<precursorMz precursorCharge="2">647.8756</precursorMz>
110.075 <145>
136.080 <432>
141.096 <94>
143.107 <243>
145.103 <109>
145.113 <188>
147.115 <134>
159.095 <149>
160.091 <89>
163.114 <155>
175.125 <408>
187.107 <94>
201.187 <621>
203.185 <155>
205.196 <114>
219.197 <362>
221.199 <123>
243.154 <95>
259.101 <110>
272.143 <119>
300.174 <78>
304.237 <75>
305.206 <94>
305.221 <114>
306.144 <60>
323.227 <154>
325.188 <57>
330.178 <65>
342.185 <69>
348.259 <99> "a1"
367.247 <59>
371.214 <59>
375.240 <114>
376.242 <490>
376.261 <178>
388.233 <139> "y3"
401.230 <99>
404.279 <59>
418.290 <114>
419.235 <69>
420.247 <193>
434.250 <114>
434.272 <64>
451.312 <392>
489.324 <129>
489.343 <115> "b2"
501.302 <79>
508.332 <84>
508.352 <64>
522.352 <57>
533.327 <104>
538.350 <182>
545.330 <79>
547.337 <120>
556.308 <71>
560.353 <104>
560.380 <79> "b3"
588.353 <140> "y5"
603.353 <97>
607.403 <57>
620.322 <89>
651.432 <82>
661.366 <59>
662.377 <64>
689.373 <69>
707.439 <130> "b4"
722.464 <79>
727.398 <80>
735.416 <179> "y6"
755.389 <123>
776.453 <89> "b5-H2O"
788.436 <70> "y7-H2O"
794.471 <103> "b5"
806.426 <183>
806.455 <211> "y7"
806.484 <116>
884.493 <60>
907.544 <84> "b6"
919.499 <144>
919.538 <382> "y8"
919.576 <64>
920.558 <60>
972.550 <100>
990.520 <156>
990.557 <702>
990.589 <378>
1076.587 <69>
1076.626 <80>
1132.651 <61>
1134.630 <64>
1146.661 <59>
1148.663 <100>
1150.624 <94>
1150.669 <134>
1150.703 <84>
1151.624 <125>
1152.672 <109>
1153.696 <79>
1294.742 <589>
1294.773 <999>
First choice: [iTRAQ8plex]-ALAFSLVNR
P(correct): 45%
Competing matches: [iTRAQ8plex]-ALAFSIVNR (confidence 45%)
Mass alone cannot separate the I and L versions.

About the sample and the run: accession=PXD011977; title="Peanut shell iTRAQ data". Derived from Arachis hypogaea. The sample: run type: fraction series; material: shell; extract: high-pH reversed-phase peptide fraction; itraq channels: mixed treatment conditions. Digestion was done with trypsin. Instrument used: TripleTOF 5600.